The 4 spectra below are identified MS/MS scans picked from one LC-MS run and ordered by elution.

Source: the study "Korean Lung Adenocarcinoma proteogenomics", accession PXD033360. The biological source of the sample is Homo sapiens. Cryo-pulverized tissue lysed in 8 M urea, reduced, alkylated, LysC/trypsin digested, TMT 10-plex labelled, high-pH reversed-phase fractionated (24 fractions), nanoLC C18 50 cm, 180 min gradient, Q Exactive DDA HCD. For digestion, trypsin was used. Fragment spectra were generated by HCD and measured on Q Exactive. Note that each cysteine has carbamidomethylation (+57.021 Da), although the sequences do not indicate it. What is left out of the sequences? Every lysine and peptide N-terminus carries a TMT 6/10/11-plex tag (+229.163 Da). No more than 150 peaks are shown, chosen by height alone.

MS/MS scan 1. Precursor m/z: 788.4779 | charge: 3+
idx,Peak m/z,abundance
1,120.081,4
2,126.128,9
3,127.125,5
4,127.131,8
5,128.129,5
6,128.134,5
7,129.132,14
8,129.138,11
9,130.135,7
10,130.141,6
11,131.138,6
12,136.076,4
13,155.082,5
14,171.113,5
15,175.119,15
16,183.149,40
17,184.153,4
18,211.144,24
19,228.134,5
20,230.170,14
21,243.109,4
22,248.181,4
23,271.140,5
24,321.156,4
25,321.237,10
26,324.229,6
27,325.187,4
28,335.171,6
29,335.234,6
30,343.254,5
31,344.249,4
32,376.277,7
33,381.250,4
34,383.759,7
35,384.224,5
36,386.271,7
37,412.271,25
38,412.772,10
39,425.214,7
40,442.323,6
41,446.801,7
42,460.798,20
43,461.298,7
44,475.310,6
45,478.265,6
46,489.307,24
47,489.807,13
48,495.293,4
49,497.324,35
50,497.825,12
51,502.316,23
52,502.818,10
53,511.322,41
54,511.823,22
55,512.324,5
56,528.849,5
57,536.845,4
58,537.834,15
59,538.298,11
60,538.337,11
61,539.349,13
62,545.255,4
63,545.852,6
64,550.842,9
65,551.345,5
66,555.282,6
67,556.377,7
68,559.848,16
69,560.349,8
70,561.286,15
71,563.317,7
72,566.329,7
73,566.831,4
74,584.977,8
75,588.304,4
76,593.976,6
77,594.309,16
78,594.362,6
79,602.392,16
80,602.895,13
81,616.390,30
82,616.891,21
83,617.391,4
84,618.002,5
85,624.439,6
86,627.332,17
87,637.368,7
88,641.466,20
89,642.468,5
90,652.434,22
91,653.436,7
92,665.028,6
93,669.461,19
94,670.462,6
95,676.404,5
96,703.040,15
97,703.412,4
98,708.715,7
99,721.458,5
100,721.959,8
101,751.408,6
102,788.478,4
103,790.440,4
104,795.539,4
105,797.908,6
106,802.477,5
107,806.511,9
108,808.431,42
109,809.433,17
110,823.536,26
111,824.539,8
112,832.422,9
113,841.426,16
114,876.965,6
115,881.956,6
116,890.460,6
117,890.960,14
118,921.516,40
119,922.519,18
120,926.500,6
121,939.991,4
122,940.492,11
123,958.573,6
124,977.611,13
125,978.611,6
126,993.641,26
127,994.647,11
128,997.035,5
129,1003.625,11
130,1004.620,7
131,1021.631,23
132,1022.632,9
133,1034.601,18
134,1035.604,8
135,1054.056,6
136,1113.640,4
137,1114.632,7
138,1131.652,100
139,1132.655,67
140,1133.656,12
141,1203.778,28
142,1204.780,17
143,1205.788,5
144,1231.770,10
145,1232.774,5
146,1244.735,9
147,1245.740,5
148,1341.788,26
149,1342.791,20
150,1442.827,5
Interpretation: RLGIPGPTPLPLLGNVLSYR via the M+1 peak (almost certain, 99%)
PTMs: only the fixed ones
Explained intensity: 72%
Bond coverage: 17 of 19
Source protein: Cytochrome P450 3A5 (CYP3A5, P20815)
Order taken from the database: L2-G3, S18-Y19
Annotation: y(1) (175.12) | y(3) (425.21) | y(4) (538.30) | y(5) (637.37) | y(6) (751.41) | y(7) (808.43) | y(8) (921.52) | y(9) (1034.60) | y(10) (1131.65) | y(10)^2+ (566.33) | y(11) (1244.74) | y(12) (1341.79) | y(13) (1442.83) | b(1) (386.27) | b(3) (556.38) | b(4) (669.46) | b(4)^2+ (335.23) | b(5)^2+ (383.76) | b(6) (823.54) | b(6)^2+ (412.27) | b(7)^2+ (460.80) | b(8) (1021.63) | b(8)^2+ (511.32) | b(9)^2+ (559.85) | b(10) (1231.77) | b(10)^2+ (616.39) | b(12)^2+ (721.46) | b(14)^2+ (806.51) | y(2)-17 (321.16) | y(10)-18 (1113.64) | y(10)-17 (1114.63) | y(15)-17^2+ (790.44) | b(3)-17 (539.35) | b(4)-17 (652.43) | b(8)-18 (1003.63) | b(8)-18^2+ (502.32) | b(9)-18^2+ (550.84) | a(4) (641.47) | a(6) (795.54) | a(8) (993.64) | a(10) (1203.78) | internal PG (155.08) | internal LG (171.11) | internal IP-28 (183.15) | internal IP (211.14) | internal GNV (271.14) | internal LPL (324.23) | internal GIPG (325.19) | internal LGIP (381.25) | internal LGNV (384.22) | internal PLLGN (495.29) | internal PGPTPL (563.32) | internal PLLGNV (594.36) | Imm-Y (136.08) | intact tag (230.17) | reporter (126.13) | reporter (127.13) | reporter (127.13) | reporter (128.13) | reporter (128.13) | reporter (129.13) | reporter (129.14) | reporter (130.14) | reporter (130.14) | reporter (131.14) | internal IP-28 M+1 (184.15) | b(6)^2+ M+1 (412.77) | b(7)^2+ M+1 (461.30) | b(8)-18^2+ M+1 (502.82) | b(8)^2+ M+1 (511.82) | b(8)^2+ M+2 (512.32) | b(9)-18^2+ M+1 (551.35) | b(9)^2+ M+1 (560.35) | y(10)^2+ M+1 (566.83) | b(10)^2+ M+1 (616.89) | b(10)^2+ M+2 (617.39) | a(4) M+1 (642.47) | b(4)-17 M+1 (653.44) | b(4) M+1 (670.46) | b(12)^2+ M+1 (721.96) | y(7) M+1 (809.43) | b(6) M+1 (824.54) | y(8) M+1 (922.52) | a(8) M+1 (994.65) | b(8)-18 M+1 (1004.62) | b(8) M+1 (1022.63) | y(9) M+1 (1035.60) | y(10) M+1 (1132.66) | y(10) M+2 (1133.66) | a(10) M+1 (1204.78) | a(10) M+2 (1205.79) | b(10) M+1 (1232.77) | y(11) M+1 (1245.74) | y(12) M+1 (1342.79)

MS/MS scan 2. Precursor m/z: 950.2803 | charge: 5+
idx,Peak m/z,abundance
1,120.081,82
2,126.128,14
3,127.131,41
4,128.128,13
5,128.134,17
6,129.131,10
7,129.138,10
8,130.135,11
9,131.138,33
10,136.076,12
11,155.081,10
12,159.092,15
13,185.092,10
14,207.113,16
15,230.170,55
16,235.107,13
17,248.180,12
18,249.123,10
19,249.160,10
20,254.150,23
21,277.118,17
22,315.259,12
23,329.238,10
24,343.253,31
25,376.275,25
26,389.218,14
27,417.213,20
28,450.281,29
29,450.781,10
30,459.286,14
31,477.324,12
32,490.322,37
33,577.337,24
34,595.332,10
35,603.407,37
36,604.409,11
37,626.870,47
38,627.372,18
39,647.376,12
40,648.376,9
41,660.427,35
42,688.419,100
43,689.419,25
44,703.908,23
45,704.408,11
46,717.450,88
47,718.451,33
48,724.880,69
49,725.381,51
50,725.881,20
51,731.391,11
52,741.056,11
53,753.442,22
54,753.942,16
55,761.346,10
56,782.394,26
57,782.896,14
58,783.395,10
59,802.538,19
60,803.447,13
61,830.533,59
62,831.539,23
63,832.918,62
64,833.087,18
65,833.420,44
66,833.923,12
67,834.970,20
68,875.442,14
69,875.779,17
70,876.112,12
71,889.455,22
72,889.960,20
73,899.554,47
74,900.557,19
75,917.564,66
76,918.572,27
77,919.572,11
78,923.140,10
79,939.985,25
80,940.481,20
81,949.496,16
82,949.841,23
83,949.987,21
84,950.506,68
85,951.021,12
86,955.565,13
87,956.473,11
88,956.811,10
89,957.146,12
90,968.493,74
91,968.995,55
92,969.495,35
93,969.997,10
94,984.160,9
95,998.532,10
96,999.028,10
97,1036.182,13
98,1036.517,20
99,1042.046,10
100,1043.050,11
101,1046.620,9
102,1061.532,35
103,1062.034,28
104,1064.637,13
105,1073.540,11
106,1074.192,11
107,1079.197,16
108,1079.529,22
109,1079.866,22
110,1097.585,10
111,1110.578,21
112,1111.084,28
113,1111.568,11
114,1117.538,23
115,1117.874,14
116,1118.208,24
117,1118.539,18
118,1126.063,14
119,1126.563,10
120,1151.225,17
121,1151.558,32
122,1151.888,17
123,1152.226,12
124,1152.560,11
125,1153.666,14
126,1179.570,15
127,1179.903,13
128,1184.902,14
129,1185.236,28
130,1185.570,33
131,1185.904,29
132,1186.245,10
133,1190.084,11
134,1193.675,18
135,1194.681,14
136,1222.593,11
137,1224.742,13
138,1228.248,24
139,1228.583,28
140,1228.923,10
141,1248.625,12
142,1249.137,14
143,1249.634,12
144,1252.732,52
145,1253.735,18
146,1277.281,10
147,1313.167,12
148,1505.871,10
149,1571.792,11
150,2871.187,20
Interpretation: LFIGGLSFETTDESLRSHFEQWGTLTDCVVMRDPNTK via the M+2 peak (highly likely, 90%) or LFIGGLSFETTDESLRSHFEQ(deam)WGTLTDCVVMRDPNTK via the M+1 peak (less likely, 10%)
PTMs: only the fixed ones
Explained intensity: 71%
Bond coverage: 30 of 36
Order taken from the database: S14-R16, C28-V29, V30-R32, P34-N35
Annotation (first sequence): y(1) (376.28) | y(2) (477.32) | y(4) (688.42) | y(5) (803.45) | y(8)^2+ (595.33) | y(10)^2+ (724.88) | y(11)^2+ (782.39) | y(12)^2+ (832.92) | y(13)^2+ (889.46) | y(14)^2+ (939.99) | y(15)^2+ (968.49) | y(16)^2+ (1061.53) | y(18)^2+ (1190.08) | y(24)^3+ (1036.18) | y(25)^3+ (1079.20) | y(26)^3+ (1117.54) | y(27)^3+ (1151.23) | y(28)^3+ (1184.90) | b(1) (343.25) | b(2) (490.32) | b(3) (603.41) | b(4) (660.43) | b(5) (717.45) | b(6) (830.53) | b(7) (917.56) | b(8) (1064.64) | b(9) (1193.68) | b(16)^2+ (998.53) | b(17)^2+ (1042.05) | b(18)^2+ (1110.58) | b(20)^2+ (1248.63) | b(21)^3+ (875.44) | b(23)^3+ (956.47) | b(7)-18 (899.55) | b(8)-18 (1046.62) | a(1) (315.26) | a(6) (802.54) | internal SF-28 (207.11) | internal SF (235.11) | internal FE-28 (249.12) | internal FE (277.12) | Imm-F (120.08) | Imm-W (159.09) | intact tag (230.17) | reporter (126.13) | reporter (127.13) | reporter (128.13) | reporter (128.13) | reporter (129.13) | reporter (129.14) | reporter (130.14) | reporter (131.14) | b(3) M+1 (604.41) | y(4) M+1 (689.42) | b(5) M+1 (718.45) | y(10)^2+ M+1 (725.38) | y(10)^2+ M+2 (725.88) | y(11)^2+ M+1 (782.90) | y(11)^2+ M+2 (783.40) | b(6) M+1 (831.54) | y(12)^2+ M+1 (833.42) | y(12)^2+ M+2 (833.92) | b(21)^3+ M+1 (875.78) | b(21)^3+ M+2 (876.11) | y(13)^2+ M+1 (889.96) | b(7)-18 M+1 (900.56) | b(7) M+1 (918.57) | b(7) M+2 (919.57) | y(14)^2+ M+1 (940.48) | b(23)^3+ M+1 (956.81) | b(23)^3+ M+2 (957.15) | y(15)^2+ M+1 (969.00) | y(15)^2+ M+2 (969.50) | y(15)^2+ M+3 (970.00) | b(16)^2+ M+1 (999.03) | y(24)^3+ M+1 (1036.52) | y(16)^2+ M+1 (1062.03) | y(25)^3+ M+1 (1079.53) | y(25)^3+ M+2 (1079.87) | b(18)^2+ M+1 (1111.08) | y(26)^3+ M+1 (1117.87) | y(26)^3+ M+2 (1118.21) | y(26)^3+ M+3 (1118.54) | y(27)^3+ M+1 (1151.56) | y(27)^3+ M+2 (1151.89) | y(27)^3+ M+3 (1152.23) | y(28)^3+ M+1 (1185.24) | y(28)^3+ M+2 (1185.57) | y(28)^3+ M+3 (1185.90) | b(9) M+1 (1194.68) | b(20)^2+ M+1 (1249.14) | b(20)^2+ M+2 (1249.63)

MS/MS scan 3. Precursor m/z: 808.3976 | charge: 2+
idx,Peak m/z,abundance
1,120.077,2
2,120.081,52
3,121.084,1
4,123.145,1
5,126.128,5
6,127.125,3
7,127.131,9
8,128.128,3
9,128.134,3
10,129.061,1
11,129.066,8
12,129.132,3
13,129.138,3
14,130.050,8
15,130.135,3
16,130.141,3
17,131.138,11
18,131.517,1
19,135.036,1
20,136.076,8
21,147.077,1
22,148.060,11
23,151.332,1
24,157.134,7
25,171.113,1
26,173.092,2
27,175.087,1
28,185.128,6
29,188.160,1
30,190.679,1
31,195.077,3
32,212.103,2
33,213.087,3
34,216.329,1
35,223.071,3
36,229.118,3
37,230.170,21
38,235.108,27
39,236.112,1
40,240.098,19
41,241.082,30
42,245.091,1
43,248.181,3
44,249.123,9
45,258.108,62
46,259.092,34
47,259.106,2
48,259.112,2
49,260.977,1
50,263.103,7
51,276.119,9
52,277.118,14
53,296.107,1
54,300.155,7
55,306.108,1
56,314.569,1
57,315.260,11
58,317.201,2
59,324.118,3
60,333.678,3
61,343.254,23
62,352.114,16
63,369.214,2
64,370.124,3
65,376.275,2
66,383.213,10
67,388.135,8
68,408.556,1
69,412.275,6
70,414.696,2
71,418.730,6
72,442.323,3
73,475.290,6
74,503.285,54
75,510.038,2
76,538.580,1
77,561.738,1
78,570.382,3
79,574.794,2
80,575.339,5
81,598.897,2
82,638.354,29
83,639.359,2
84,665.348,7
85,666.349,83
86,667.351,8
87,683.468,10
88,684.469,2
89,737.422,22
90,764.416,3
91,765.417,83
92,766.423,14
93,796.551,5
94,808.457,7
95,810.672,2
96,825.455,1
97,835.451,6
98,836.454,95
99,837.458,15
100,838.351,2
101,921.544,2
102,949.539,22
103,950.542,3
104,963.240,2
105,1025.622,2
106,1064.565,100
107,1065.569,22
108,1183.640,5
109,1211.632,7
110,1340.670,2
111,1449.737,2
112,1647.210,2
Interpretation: LCYVALDFEQE (almost certain, 99%)
PTMs: only the fixed ones
Precursor error: +0.2 ppm
Explained intensity: 82%
Bond coverage: 10 of 10
Order taken from the database: none
Annotation: y(1) (148.06) | y(2) (276.12) | b(1) (343.25) | b(2) (503.29) | b(3) (666.35) | b(4) (765.42) | b(5) (836.45) | b(6) (949.54) | b(7) (1064.57) | b(8) (1211.63) | b(9) (1340.67) | y(1)-18 (130.05) | y(2)-18 (258.11) | y(2)-17 (259.09) | y(3)-17 (388.14) | a(1) (315.26) | a(2) (475.29) | a(3) (638.35) | a(4) (737.42) | a(5) (808.46) | a(6) (921.54) | a(8) (1183.64) | internal AL-28 (157.13) | internal VA (171.11) | internal AL (185.13) | internal LD (229.12) | internal DF-28 (235.11) | internal FE-28 (249.12) | internal FE-18 (259.11) | internal DF (263.10) | internal FE (277.12) | internal ALD (300.16) | Imm-F (120.08) | Imm-Y (136.08) | intact tag (230.17) | reporter (126.13) | reporter (127.13) | reporter (127.13) | reporter (128.13) | reporter (128.13) | reporter (129.13) | reporter (129.14) | reporter (130.14) | reporter (130.14) | reporter (131.14) | Imm-F M+1 (121.08) | internal DF-28 M+1 (236.11) | y(2)-18 M+1 (259.11) | a(3) M+1 (639.36) | b(3) M+1 (667.35) | b(4) M+1 (766.42) | b(5) M+1 (837.46) | b(6) M+1 (950.54) | b(7) M+1 (1065.57)

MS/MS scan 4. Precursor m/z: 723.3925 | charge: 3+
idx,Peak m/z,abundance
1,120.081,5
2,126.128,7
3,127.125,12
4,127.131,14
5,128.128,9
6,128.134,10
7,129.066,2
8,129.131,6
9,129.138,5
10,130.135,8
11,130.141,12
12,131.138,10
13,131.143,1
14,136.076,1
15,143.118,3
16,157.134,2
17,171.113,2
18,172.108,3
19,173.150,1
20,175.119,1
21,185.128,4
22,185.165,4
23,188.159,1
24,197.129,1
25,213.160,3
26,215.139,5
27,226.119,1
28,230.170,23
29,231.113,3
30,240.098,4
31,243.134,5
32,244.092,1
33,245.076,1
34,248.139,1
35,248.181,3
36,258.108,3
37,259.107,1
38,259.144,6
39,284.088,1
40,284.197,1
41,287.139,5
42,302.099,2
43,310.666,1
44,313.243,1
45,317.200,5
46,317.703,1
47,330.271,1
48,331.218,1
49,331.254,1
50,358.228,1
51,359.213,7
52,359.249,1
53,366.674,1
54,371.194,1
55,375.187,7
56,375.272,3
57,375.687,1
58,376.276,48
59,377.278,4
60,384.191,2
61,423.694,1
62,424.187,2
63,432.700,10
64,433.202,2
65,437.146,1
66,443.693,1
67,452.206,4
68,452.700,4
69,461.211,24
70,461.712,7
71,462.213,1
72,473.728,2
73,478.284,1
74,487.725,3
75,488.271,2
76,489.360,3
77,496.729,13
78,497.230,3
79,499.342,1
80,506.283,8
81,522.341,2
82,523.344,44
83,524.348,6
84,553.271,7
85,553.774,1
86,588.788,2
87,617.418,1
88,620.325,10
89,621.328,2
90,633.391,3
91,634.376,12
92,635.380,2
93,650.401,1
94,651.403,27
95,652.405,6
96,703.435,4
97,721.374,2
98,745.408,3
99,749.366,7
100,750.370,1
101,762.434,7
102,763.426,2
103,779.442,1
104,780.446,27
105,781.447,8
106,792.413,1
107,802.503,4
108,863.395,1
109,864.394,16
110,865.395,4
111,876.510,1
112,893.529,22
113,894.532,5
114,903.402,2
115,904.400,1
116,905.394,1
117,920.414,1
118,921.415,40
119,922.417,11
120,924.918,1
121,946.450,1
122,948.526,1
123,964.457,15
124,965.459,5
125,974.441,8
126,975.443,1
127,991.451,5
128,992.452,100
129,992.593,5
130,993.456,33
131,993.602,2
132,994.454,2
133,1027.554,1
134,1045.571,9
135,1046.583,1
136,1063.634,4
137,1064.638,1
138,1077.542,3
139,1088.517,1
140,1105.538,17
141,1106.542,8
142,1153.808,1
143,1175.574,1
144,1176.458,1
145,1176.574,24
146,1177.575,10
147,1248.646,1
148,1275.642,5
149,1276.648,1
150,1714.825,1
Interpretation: EFNEDGALAVLQ(deam)QFK (almost certain, 99%)
PTMs: deamidation on Q12
Precursor error: -0.5 ppm
Explained intensity: 80%
Bond coverage: 14 of 14
Source protein: Heterogeneous nuclear ribonucleoprotein Q (SYNCRIP, O60506)
Order taken from the database: none
Annotation: y(1) (376.28) | y(2) (523.34) | y(3) (651.40) | y(4) (780.45) | y(5) (893.53) | y(6) (992.59) | y(7) (1063.63) | b(1) (359.21) | b(2) (506.28) | b(3) (620.33) | b(4) (749.37) | b(5) (864.39) | b(6) (921.42) | b(7) (992.45) | b(8) (1105.54) | b(9) (1176.57) | b(10) (1275.64) | y(1)-17 (359.25) | y(3)-18 (633.39) | y(3)-17 (634.38) | y(4)-18 (762.43) | y(4)-17 (763.43) | y(5)-17 (876.51) | b(2)-18 (488.27) | b(6)-18 (903.40) | b(7)-18 (974.44) | b(8)-17 (1088.52) | a(1) (331.22) | a(2) (478.28) | a(4) (721.37) | a(7) (964.46) | a(8) (1077.54) | internal GA (129.07) | internal AV-28 (143.12) | internal AL-28 (157.13) | internal AV (171.11) | internal AL (185.13) | internal VL-28 (185.17) | internal VL (213.16) | internal LQ(deam)-28 (215.14) | internal LQ(deam) (243.13) | internal NE (244.09) | internal ED (245.08) | internal Q(deam)Q (258.11) | internal EDG-18 (284.09) | internal LAV (284.20) | internal EDG (302.10) | internal LQ(deam)Q (371.19) | Imm-F (120.08) | intact tag (230.17) | reporter (126.13) | reporter (127.13) | reporter (127.13) | reporter (128.13) | reporter (128.13) | reporter (129.13) | reporter (129.14) | reporter (130.14) | reporter (130.14) | reporter (131.14) | reporter (131.14) | y(1) M+1 (377.28) | y(2) M+1 (524.35) | b(3) M+1 (621.33) | y(3)-17 M+1 (635.38) | y(3) M+1 (652.41) | b(4) M+1 (750.37) | y(4) M+1 (781.45) | b(5) M+1 (865.40) | y(5) M+1 (894.53) | b(6)-18 M+1 (904.40) | b(6) M+1 (922.42) | a(7) M+1 (965.46) | b(7)-18 M+1 (975.44) | b(7) M+1 (993.46) | y(6) M+1 (993.60) | b(7) M+2 (994.45) | y(7) M+1 (1064.64) | b(8) M+1 (1106.54) | b(9) M+1 (1177.58) | b(10) M+1 (1276.65)